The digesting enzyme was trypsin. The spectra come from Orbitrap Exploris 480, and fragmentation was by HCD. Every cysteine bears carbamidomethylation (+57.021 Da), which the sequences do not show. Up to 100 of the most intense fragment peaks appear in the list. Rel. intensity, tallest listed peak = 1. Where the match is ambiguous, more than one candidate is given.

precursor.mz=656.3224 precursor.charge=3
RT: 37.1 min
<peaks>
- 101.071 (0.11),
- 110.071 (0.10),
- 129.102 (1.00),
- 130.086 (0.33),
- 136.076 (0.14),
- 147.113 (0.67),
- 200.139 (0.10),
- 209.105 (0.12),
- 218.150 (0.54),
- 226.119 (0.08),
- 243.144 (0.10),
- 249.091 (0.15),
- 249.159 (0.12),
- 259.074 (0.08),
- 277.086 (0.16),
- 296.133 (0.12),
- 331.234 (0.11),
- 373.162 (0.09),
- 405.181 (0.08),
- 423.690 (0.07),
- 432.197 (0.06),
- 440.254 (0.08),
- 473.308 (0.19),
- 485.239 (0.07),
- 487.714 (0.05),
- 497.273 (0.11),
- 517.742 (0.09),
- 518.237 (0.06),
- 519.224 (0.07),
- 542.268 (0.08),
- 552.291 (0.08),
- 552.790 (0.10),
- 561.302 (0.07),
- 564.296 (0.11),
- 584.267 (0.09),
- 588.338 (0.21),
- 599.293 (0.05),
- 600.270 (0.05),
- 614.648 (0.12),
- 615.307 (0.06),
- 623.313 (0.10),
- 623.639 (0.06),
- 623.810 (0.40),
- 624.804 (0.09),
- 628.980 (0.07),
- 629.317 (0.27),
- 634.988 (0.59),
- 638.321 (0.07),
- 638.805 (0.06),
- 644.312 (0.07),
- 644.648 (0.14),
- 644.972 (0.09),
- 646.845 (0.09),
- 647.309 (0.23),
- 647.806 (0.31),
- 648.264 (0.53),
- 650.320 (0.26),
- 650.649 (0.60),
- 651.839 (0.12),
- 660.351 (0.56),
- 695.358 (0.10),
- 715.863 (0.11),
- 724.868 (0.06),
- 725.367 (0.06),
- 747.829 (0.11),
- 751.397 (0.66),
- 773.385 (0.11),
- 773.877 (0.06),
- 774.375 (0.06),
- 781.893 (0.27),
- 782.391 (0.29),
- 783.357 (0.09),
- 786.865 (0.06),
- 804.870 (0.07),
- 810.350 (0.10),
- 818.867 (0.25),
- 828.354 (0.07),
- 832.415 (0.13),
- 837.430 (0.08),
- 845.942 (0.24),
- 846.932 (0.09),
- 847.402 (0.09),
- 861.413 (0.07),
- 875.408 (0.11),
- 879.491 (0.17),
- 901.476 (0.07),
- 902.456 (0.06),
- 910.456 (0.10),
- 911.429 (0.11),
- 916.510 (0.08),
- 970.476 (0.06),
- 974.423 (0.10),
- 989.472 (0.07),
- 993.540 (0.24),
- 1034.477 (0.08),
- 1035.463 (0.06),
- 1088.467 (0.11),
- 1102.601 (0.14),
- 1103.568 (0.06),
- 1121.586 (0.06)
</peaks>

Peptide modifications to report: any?
Yes, report oxidation on M1.

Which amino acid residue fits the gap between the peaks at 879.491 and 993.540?
Observed 114.049, residue mass 114.043, matched to asparagine (N).

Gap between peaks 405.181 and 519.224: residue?
The residue mass of asparagine (N) is 114.043, which matches the gap of 114.043.

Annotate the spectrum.
ion	m/z
y1	147.11
y2	218.15
y3	331.23
y5	473.31
y6	588.34
y7	751.40
y8	879.49
y8 2+	440.25
y9	993.54
y9 2+	497.27
y10	1121.59
y10 2+	561.30
y12 2+	660.35
y13 2+	724.87
y14 2+	781.89
y15 2+	845.94
y15 3+	564.30
y16 2+	910.46
b2	277.09
b3	405.18
b4	519.22
b5	648.26
b6 2+	373.16
b7 2+	423.69
b8	974.42
b8 2+	487.71
b9	1088.47
b12 2+	747.83
b13 2+	783.36
b14 2+	818.87
b15 2+	875.41
y1-H2O	129.10
y1-NH3	130.09
y2-H2O	200.14
y10-H2O 2+	552.29
y10-NH3 2+	552.79
y12-NH3 2+	651.84
y13-H2O 2+	715.86
y14-NH3 2+	773.39
y15-NH3 2+	837.43
b2-H2O	259.07
b5-CH4SO	584.27
b7-H2O	828.35
b10-NH3 2+	600.27
b14-NH3 2+	810.35
a2	249.09
p-CH4SO 3+	634.99
p-H2O 3+	650.32
p-NH3 3+	650.65
int KN	243.14
immonium Q	101.07
immonium Y	136.08
y13 2+ isotope	725.37
y14 2+ isotope	782.39

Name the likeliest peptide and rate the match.
M[Oxidation]EKNEPTQNKYDAALAK
Confidence in the match: high